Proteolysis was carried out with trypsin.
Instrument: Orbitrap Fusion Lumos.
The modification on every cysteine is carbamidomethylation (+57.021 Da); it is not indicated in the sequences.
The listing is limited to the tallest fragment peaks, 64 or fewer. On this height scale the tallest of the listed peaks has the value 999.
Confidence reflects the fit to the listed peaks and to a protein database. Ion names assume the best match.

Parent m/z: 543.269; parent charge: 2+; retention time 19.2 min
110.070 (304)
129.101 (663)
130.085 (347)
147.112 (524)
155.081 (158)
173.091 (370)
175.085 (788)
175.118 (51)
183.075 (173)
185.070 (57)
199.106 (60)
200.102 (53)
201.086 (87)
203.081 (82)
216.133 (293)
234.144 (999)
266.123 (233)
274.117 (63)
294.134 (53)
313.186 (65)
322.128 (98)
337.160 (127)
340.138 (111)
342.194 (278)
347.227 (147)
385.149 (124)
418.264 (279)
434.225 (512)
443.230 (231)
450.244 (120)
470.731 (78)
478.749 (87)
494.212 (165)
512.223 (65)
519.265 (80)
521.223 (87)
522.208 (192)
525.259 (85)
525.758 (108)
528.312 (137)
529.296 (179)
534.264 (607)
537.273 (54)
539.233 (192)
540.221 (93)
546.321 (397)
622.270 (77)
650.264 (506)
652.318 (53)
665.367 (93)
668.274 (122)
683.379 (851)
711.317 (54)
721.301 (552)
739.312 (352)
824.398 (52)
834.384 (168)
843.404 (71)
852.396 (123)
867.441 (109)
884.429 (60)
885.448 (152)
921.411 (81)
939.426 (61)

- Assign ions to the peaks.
  y(1) +K at 147.112 | y(2) +S at 234.144 | y(3) +L at 347.227 | y(4) +A at 418.264 | y(5) +Q at 546.321 | y(6) +H at 683.379 | y(6)^2+ at 342.194 | y(7) +W[+15.9949] at 885.448 | y(7)^2+ at 443.230 | y(8)^2+ +A at 478.749 | b(2) +EA at 201.086 | b(4) +W[+15.9949]H at 540.221 | b(5) +Q at 668.274 | b(6) +A at 739.312 | b(7) +L at 852.396 | b(8) +S at 939.426 | y(1)-18 at 129.101 | y(1)-17 at 130.085 | y(2)-18 at 216.133 | y(5)-18 at 528.312 | y(5)-17 at 529.296 | y(6)-18 at 665.367 | y(7)-18 at 867.441 | y(7)-18^2+ at 434.225 | b(2)-18 at 183.075 | b(3)-18 at 385.149 | b(4)-18 at 522.208 | b(5)-18 at 650.264 | b(6)-18 at 721.301 | b(7)-18 at 834.384 | b(8)-18 at 921.411 | a(2) at 173.091 | a(4) at 512.223 | a(6) at 711.317 | a(7) at 824.398 | parent-18^2+ at 534.264 | QA internal at 200.102 | HQ internal at 266.123 | AW[+15.9949] internal at 274.117 | QAL internal at 313.186 | HQA internal at 337.160 | W[+15.9949]H internal at 340.138 | HQAL internal at 450.244 | AW[+15.9949]HQ internal at 539.233 | Imm-H at 110.070

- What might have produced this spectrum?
  EAW[+15.9949]HQALSK
Confidence in the match: 0.90

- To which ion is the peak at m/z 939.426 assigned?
  The peak at m/z 939.426 is the ion b(8), which here means the first 8 residues (EAWHQALS), charge 1+.

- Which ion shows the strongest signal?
  That peak, m/z 234.144, is y(2): the last 2 residues (SK), charge 1+.